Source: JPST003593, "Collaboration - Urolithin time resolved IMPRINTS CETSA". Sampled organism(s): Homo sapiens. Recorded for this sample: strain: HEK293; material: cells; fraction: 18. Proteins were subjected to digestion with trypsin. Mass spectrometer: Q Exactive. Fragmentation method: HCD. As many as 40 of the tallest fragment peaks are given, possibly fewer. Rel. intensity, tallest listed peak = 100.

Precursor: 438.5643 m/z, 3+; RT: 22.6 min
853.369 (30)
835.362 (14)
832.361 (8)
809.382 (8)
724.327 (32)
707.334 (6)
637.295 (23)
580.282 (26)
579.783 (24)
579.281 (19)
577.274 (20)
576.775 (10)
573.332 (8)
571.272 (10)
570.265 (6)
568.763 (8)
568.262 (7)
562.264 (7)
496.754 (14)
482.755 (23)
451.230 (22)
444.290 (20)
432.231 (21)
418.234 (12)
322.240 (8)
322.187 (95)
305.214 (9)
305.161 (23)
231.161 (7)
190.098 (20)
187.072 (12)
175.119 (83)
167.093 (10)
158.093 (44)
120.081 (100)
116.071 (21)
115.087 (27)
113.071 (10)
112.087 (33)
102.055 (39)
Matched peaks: 175.119 = y1, 322.187 = y2, 451.230 = y3, 637.295 = y5, 724.327 = y6, 853.369 = y7, 231.161 = b1++, 432.231 = b5++, 496.754 = b6++, 158.093 = y1-NH3, 305.161 = y2-NH3, 562.264 = y4-H2O, 835.362 = y7-H2O, 573.332 = b2-NH3, 187.072 = int. GE, 102.055 = imm. E, 112.087 = imm. R-NH3, 120.081 = imm. F, 305.214 = cleaved tag
Candidates:
#1 (tmtpro)-RESGEEFR 99%
PTMs: a TMTpro tag on the N-terminus
Theoretical neutral mass: 1312.6696 Da
Precursor error: +1.1 ppm
Backbone bonds with an ion: 6 of 7
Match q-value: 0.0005
From protein: Alpha-2-macroglobulin receptor-associated protein (LRPAP1, P30533)
Protein's organism: Homo sapiens
Neutral mass: 1312.671 Da
Stretches of unproven order: G4-E5